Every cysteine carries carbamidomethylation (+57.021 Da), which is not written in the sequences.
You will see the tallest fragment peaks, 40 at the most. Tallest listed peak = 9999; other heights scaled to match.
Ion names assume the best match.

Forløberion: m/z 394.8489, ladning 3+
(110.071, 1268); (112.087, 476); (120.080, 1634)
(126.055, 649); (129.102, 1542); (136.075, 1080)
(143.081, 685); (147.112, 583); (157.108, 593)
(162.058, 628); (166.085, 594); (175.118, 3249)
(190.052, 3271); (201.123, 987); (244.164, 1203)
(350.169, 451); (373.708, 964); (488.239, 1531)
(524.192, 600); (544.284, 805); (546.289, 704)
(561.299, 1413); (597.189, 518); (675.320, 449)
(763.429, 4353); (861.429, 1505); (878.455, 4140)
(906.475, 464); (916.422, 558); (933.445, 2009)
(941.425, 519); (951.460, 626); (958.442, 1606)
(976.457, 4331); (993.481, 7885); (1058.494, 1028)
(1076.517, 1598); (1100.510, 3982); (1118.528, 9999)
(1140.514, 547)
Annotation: y1 +R = 175.118, y3(2+) +RR = 244.164, y5 +FE = 763.429, y6 +D = 878.455, y7 +D = 993.481, b1 +(+42.01)-M(+15.99) = 190.052, y1-H2O = 157.108, y5-NH3(2+) = 373.708, y6-NH3 = 861.429, y7-NH3 = 976.457, y7-H2O(2+) = 488.239, a1 = 162.058, imm R-NH3 = 112.087, imm F = 120.080
Candidates, best first:
  (+42.01)-M(+15.99)DDFERRR - very strong, 99%
Precursor mass error: +0.1 ppm
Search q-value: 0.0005
Source protein: Caldesmon (CALD1, Q05682)
Protein positions: 1-8
Species: Homo sapiens
Stretches of unproven order: F4-E5

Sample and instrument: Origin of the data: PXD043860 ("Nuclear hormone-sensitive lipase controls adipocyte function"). The sample under study is from Homo sapiens. Protein digestion was performed with trypsin. Run on Q Exactive. Processing: isotope clusters collapsed and converted to charge 1; other peaks left as measured.